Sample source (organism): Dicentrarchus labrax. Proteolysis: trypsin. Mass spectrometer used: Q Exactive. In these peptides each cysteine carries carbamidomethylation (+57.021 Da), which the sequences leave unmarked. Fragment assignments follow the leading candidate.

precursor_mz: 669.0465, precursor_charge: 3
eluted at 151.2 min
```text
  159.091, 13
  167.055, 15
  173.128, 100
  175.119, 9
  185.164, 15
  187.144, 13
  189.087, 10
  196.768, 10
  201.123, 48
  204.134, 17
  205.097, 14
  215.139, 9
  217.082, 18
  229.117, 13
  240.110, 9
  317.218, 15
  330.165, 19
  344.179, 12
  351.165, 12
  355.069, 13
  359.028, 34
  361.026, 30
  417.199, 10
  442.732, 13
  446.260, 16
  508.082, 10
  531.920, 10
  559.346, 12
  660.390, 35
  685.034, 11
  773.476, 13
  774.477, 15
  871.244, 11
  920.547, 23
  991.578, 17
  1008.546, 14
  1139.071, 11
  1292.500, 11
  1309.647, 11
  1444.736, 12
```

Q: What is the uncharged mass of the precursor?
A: Result 2004.118 Da; calc: (m/z − 1.00728) × 3.

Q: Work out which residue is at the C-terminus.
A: Lysine, K.

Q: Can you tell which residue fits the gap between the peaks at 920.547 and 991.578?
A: The distance between the peaks is 71.031, which fits the residue mass of alanine (A), 71.037.

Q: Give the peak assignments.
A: y2 = 204.13, y3 = 317.22, y4 = 446.26, y5 = 559.35, y6 = 660.39, y7 = 773.48, y8 = 920.55, y9 = 991.58, b2 = 201.12, b4 = 417.20, a2 = 173.13, int(IT-CO) = 187.14, int(TD-CO) = 189.09, int(IT) = 215.14, int(TD) = 217.08, int(DI) = 229.12, int(ITD) = 330.17, int(TLE) = 344.18

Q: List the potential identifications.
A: SITDIVLNGTAFITLELGK, 0.99